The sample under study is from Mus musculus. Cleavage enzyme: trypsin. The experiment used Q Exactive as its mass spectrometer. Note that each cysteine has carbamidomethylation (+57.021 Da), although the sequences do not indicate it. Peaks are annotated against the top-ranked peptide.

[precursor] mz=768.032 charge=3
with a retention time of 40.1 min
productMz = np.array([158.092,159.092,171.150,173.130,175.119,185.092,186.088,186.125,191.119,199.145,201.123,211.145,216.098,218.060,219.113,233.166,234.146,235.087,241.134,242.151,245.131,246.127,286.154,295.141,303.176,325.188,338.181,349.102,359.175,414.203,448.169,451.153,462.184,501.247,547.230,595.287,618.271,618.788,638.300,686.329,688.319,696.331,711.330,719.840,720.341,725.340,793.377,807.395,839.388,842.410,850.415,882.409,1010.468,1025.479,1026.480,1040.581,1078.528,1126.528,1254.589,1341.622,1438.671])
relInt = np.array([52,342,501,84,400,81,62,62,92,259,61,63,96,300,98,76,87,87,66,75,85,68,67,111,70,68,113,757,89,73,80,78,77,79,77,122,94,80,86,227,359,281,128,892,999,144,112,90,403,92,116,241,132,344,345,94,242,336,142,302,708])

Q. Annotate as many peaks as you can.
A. y1 (175.119) | y2 (338.181) | y3 (501.247) | y4 (638.300) | y5 (725.340) | y6 (839.388) | y8 (1025.479) | y9 (1126.528) | y10 (1254.589) | y11 (1341.622) | y12 (1438.671) | y12²⁺ (719.840) | y13²⁺ (793.377) | b2 (199.145) | b3 (359.175) | y1-NH3 (158.092) | y10-H2O²⁺ (618.788) | y12-NH3²⁺ (711.330) | a2 (171.150) | internal-PS (185.092) | internal-SQ (216.098) | internal-CG (218.060) | internal-ML (245.131) | internal-CGM (349.102) | internal-VCGM (448.169) | internal-CGML (462.184) | y12²⁺ iso1 (720.341) | y8 iso1 (1026.480)

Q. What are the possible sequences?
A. VVCGMLGFPSQTSVNSHYYR
Probability correct: 99%